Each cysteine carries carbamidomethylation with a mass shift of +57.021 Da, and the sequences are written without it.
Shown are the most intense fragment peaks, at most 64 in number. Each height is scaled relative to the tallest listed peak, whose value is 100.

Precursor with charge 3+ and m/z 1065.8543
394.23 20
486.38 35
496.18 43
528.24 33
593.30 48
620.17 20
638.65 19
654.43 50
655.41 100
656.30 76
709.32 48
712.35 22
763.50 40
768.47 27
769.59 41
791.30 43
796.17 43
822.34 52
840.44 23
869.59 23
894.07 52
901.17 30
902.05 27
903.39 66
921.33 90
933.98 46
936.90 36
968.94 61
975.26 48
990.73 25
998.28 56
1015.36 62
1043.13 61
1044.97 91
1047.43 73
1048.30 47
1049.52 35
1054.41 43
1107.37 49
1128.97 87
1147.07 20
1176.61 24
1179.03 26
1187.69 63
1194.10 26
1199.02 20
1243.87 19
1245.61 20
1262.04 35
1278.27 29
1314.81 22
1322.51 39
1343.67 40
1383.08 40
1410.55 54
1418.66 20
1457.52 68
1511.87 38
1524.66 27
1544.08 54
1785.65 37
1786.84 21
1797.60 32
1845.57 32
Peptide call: [+26.0157]-QLYEEEIRELQSQISDTSVVLSMDNSR
Match confidence: doubtful
Identified fragments: 1044.97 -> b17++, 921.33 -> y8, 1457.52 -> b11, 1187.69 -> b20++, 1410.55 -> y13 or b24++, 822.34 -> y7, 1107.37 -> y10, 709.32 -> y6, 933.98 -> y17++, 1383.08 -> y24++, 1785.65 -> b14, 936.90 -> b15++, 1179.03 -> b20-NH3++ or b20-H2O++, 990.73 -> y18++, 869.59 -> y16++, 1786.84 -> b14 13C, 1245.61 -> y22-NH3++ or y22-H2O++, 1243.87 -> b21++

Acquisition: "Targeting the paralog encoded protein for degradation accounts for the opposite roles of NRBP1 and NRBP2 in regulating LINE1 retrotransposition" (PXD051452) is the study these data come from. The sample was prepared from Homo sapiens. Experimental condition: strain: MCF-7; material: cells; extract: immunoprecipitate, in-gel trypsin digest. Protease for the digest: trypsin. MS2 resolution: low (0.5 m/z tolerance).